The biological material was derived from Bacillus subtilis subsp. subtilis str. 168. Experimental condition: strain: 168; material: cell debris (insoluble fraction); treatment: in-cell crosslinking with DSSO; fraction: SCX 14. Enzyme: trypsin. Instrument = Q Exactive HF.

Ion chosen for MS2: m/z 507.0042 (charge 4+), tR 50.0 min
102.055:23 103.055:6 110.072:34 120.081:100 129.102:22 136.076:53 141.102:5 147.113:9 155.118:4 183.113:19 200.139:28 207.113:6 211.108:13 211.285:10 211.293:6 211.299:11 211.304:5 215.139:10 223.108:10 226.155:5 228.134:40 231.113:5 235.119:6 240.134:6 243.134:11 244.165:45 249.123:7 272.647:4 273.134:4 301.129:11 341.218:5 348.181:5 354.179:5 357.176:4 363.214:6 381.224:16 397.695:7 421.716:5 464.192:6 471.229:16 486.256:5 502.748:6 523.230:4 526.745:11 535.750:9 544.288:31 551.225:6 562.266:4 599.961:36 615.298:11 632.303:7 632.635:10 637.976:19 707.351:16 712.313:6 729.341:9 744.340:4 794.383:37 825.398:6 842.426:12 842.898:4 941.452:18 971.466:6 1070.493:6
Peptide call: INLEKDEIEFSYYHPK - near certain, 99%
Mods: none | Calculated monoisotopic mass: 2023.9891 Da | Precursor error: -0.7 ppm | Explained intensity: 81% | Cleavages seen: 12 of 15 | Source protein: Uncharacterized protein YpmS (ypmS, P54179) | Protein positions: 171-186 | Taxon: Bacillus subtilis | Observed mass: 2023.988 Da | Stretches of unproven order: E4-E7
Fragment matches: 147.113 -> y1, 244.165 -> y2, 381.224 -> y3, 544.288 -> y4, 272.647 -> y4(2+), 707.351 -> y5, 354.179 -> y5(2+), 794.383 -> y6, 397.695 -> y6(2+), 941.452 -> y7, 471.229 -> y7(2+), 1070.493 -> y8, 535.750 -> y8(2+), 842.898 -> y13(2+), 562.266 -> y13(3+), 599.961 -> y14(3+), 637.976 -> y15(3+), 228.134 -> b2, 341.218 -> b3, 842.426 -> b7, 421.716 -> b7(2+), 129.102 -> y1-H2O, 226.155 -> y2-H2O, 363.214 -> y3-H2O, 526.745 -> y8-H2O(2+), 211.108 -> b2-NH3, 825.398 -> b7-NH3, 200.139 -> a2, 502.748 -> precursor-NH3(4+), 215.139 -> LE-CO internal, 235.119 -> HP internal, 243.134 -> LE internal, 273.134 -> YH-CO internal, 301.129 -> YH internal, 357.176 -> NLE internal, 464.192 -> YYH internal, 486.256 -> LEKD internal, 551.225 -> SYYH internal, 102.055 -> Imm-E, 110.072 -> Imm-H, 120.081 -> Imm-F, 136.076 -> Imm-Y